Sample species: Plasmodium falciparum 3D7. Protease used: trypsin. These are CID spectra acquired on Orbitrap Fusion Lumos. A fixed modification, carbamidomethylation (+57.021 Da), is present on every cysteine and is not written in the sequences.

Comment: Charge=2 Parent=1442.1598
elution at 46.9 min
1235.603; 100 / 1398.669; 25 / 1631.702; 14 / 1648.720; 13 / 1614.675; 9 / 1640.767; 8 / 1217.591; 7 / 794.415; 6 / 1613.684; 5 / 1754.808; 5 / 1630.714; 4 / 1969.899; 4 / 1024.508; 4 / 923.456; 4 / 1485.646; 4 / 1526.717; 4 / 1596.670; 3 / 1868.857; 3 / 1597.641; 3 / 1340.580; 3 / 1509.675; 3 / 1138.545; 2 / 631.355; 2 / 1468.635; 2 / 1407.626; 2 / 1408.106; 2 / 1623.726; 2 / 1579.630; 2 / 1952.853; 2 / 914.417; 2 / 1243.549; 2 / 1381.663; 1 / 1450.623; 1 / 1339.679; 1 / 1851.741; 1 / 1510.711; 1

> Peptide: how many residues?
Residue count: 24.

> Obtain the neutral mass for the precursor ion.
From (m/z − 1.00728) × 2 we get 2882.305 Da.

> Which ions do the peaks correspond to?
{"y5": 631.355, "y6 +Y": 794.415, "y7 +E": 923.456, "y8 +T": 1024.508, "y9 +N": 1138.545, "y10 +P": 1235.603, "y11 +Y": 1398.669, "y12 +Q": 1526.717, "y13 +N": 1640.767, "y14 +N": 1754.808, "y15 +N": 1868.857, "y16 +T": 1969.899, "b8": 914.417, "b11 +TNN": 1243.549, "b13 +NQ": 1485.646, "b14 +Y": 1648.720, "y10-H2O": 1217.591, "y12-NH3": 1509.675, "y13-NH3": 1623.726, "y16-NH3": 1952.853, "b12-NH3": 1340.580, "b13-NH3": 1468.635, "b14-H2O": 1630.714, "b14-NH3": 1631.702}

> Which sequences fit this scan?
  SVENINEQTNNNQYPNTEYNTIQR (prob. 0.99)

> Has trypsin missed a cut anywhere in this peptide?
None.

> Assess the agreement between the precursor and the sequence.
Taking 1442.1606 as the calculated m/z, the error equals -0.6 ppm.

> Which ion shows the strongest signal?
mz=1235.603; ion=y10; description=the last 10 residues (PNTEYNTIQR), charge 1+

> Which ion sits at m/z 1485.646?
The peak at m/z 1485.646 is b13: the first 13 residues (SVENINEQTNNNQ), charge 1+.